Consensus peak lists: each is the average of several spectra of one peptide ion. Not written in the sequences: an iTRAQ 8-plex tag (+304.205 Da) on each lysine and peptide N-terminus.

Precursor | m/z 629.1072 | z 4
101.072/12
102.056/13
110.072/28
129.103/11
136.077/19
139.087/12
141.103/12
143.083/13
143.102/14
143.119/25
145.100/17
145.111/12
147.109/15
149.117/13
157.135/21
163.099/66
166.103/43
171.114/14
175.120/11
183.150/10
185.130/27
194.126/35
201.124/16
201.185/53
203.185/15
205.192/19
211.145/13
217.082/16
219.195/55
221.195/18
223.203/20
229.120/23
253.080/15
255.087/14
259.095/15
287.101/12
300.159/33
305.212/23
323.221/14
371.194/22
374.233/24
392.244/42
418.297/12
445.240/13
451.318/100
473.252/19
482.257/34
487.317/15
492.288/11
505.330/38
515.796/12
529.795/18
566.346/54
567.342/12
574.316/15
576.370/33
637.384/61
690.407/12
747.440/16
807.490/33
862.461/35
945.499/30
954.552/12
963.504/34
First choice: SIAGGGDTLAAIDLFGIADK
Confidence: 0.99
Matched peaks: 451.318 -> y1, 637.384 -> y3, 566.346 -> y2, 392.244 -> b1, 505.330 -> b2, 862.461 -> b7, 963.504 -> b8, 807.490 -> y5, 576.370 -> b3, 300.159 -> internal-AID, 945.499 -> b8-H2O, 305.212 -> tag ion, 371.194 -> internal-AAID, 747.440 -> b6, 487.317 -> b2-H2O, 690.407 -> b5, 287.101 -> internal-GGGD, 954.552 -> y6, 567.342 -> y2 13C

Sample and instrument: Sample: Escherichia coli. The method of fragmentation was HCD.